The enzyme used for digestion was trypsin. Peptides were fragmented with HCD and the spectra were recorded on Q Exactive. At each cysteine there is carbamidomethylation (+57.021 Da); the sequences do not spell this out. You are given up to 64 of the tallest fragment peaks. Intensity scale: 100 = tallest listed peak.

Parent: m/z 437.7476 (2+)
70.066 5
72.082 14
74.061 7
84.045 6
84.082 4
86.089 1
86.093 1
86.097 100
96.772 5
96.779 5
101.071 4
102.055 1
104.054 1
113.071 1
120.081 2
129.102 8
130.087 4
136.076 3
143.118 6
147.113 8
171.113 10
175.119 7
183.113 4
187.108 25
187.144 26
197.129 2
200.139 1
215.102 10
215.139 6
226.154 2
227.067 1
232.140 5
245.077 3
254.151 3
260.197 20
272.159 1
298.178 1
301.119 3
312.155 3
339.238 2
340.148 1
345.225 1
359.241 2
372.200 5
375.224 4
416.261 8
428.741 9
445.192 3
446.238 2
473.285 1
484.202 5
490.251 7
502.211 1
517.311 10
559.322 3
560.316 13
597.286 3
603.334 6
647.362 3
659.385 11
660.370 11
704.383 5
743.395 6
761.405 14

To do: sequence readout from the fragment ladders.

The precursor ion at m/z 437.7476 carries charge 2+, so its neutral mass is 873.481 Da.

The y series goes from the C-terminus, and its starting value is water plus a proton (19.018):
y1 147.113: +128.095 = K
y2 260.197: +113.084 = L/I
y3 375.224: +115.027 = D
y4 490.251: +115.027 = D
y5 603.334: +113.083 = L/I
y6 704.383: +101.049 = T
y7 761.405: +57.022 = G
Whole peptide (MH+) minus the last y ion: 113.08 = L/I

From a start of one proton (1.007), the b ions read from the N-terminal end:
b2 171.113: +170.106 = a gap that may be A + V, or G + L/I (this step gives no order)
b3 272.159: +101.046 = T

Matched peptide: LGTIDDIK. Calculated mass: 873.481 Da. These steps cannot tell L from I.

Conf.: 0.99
Peaks accounted for: 74.061 imm T, 84.082 imm K-NH3, 86.097 imm L/I, 129.102 y1-H2O, 130.087 y1-NH3, 143.118 a2, 147.113 y1, 171.113 b2, 187.144 int. TI-CO, 197.129 int. TI-H2O, 215.139 int. TI, 254.151 b3-H2O, 260.197 y2, 272.159 b3, 372.200 y7-H2O++, 375.224 y3, 428.741 parent-H2O++, 445.192 int. TIDD, 490.251 y4, 597.286 b6-H2O, 603.334 y5, 704.383 y6, 743.395 y7-H2O, 761.405 y7